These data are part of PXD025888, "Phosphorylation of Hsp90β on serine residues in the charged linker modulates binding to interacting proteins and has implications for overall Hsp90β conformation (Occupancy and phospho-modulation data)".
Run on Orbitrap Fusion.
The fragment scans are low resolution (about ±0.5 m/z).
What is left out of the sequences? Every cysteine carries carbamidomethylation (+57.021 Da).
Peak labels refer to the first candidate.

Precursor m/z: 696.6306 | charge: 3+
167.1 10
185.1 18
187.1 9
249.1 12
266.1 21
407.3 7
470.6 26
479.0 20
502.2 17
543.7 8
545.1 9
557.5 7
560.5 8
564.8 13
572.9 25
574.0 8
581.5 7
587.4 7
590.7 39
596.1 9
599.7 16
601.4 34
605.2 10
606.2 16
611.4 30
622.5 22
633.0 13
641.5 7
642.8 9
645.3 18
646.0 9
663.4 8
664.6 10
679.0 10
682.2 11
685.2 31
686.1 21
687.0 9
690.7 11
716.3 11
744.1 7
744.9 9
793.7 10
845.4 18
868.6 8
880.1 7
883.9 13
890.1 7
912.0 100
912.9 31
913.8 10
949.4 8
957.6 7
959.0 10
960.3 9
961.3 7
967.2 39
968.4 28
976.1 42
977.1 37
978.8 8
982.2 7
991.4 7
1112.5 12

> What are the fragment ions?
167.1 = y1-H2O, 185.1 = y1, 249.1 = b2-NH3, 266.1 = b2, 502.2 = y4, 543.7 = y13+++, 545.1 = y9++, 564.8 = b9++, 601.4 = y5, 622.5 = b10++, 690.7 = precursor-H2O+++, 716.3 = y6, 793.7 = b13++, 845.4 = y7, 912.0 = y15++, 960.3 = y8, 976.1 = y16++

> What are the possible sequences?
HQGHR(+10)DEEEDEDVSTER(+10) (secure)